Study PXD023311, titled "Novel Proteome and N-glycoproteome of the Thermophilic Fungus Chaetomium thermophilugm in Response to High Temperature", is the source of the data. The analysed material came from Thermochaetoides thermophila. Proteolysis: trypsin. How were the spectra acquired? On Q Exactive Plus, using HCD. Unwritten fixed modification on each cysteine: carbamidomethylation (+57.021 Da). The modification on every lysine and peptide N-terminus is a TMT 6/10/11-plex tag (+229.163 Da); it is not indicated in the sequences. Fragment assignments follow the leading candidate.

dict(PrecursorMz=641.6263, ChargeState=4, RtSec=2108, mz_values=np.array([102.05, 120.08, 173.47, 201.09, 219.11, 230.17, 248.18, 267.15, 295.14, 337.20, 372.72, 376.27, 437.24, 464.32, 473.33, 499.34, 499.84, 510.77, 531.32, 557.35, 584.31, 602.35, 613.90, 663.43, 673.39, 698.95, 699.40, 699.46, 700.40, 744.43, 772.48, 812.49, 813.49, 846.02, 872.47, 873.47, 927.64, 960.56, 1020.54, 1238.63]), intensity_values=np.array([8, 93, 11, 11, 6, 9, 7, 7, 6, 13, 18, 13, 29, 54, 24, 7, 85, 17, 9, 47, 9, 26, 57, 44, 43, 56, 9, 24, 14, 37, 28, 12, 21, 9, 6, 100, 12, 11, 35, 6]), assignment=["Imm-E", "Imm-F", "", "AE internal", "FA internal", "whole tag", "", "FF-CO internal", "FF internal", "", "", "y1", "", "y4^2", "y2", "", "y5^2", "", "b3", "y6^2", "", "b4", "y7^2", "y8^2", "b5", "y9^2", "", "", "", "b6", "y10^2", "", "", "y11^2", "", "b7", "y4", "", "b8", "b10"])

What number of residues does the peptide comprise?
The peptide has 18 residues.

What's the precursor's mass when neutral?
It comes to 2562.476 Da, via (m/z − 1.00728) × 4.

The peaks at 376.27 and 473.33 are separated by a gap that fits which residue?
Peak-to-peak difference 97.06; matches proline (P), residue mass 97.05.

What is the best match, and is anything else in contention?
AMVAAAEFFAVIDAPKPK
Match confidence: 99%

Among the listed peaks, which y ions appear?
y1, y2, y4, y5, y6, y7, y8, y9, y10 and y11.

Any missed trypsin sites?
Missed sites: 0.

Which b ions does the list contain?
b3, b4, b5, b6, b7, b8 and b10.

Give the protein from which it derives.
Uncharacterized protein (CTHT_0057800, G0SCM9, Chaetomium thermophilum), residues 366 to 383.